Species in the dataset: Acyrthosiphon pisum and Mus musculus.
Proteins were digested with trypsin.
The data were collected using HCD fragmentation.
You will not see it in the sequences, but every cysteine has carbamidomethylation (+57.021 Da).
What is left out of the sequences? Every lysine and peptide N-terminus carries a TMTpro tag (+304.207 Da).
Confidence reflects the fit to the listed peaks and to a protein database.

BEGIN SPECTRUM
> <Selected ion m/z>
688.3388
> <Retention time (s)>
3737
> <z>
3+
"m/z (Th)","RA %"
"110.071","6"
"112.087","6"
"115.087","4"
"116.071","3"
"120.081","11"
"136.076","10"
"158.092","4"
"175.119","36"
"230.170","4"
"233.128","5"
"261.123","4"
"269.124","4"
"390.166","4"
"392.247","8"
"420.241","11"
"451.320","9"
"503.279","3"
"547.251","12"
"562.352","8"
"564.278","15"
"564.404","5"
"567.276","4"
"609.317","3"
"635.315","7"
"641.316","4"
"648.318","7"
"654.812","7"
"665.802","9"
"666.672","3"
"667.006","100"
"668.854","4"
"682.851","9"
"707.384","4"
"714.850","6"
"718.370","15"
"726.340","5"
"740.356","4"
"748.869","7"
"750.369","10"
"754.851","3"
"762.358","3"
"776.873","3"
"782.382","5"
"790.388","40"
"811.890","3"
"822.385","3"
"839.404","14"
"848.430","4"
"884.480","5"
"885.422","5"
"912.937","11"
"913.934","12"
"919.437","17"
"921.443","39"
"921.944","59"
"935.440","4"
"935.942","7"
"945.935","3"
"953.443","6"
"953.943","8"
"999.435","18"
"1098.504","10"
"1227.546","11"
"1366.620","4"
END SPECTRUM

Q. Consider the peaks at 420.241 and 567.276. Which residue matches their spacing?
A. The peaks are 147.035 apart, matching methionine (M) with oxidation with residue mass 147.035.

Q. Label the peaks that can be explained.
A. 175.119 is y1, 564.278 is y4, 635.315 is y5, 782.382 is y6, 839.404 is y7, 999.435 is y8, 1098.504 is y9, 1227.546 is y10, 748.869 is y12++, 822.385 is y13++, 420.241 is b1, 567.276 is b2, 641.316 is b8++, 714.850 is b9++, 750.369 is b10++, 158.092 is y1-NH3, 547.251 is y4-NH3, 1366.620 is y11-NH3, 740.356 is y12-NH3++, 503.279 is b2-CH4SO, 790.388 is b11-NH3++, 935.942 is b13-H2O++, 392.247 is a1, 667.006 is prec-CH4SO+++, 390.166 is internal-PYE, 112.087 is imm(R-NH3), 120.081 is imm(F), 136.076 is imm(Y)

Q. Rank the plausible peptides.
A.
1. DM(ox)IREVCGFAPYER	very strong

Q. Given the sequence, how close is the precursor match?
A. The deviation from the calculated m/z of 688.3385 is +0.4 ppm.

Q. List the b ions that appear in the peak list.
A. b1, b2, b8, b9 and b10.

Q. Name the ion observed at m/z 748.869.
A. The m/z 748.869 peak is y12++, meaning the last 12 residues (IREVCGFAPYER), charge 2+.

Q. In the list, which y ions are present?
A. y1, y4, y5, y6, y7, y8, y9, y10, y12 and y13.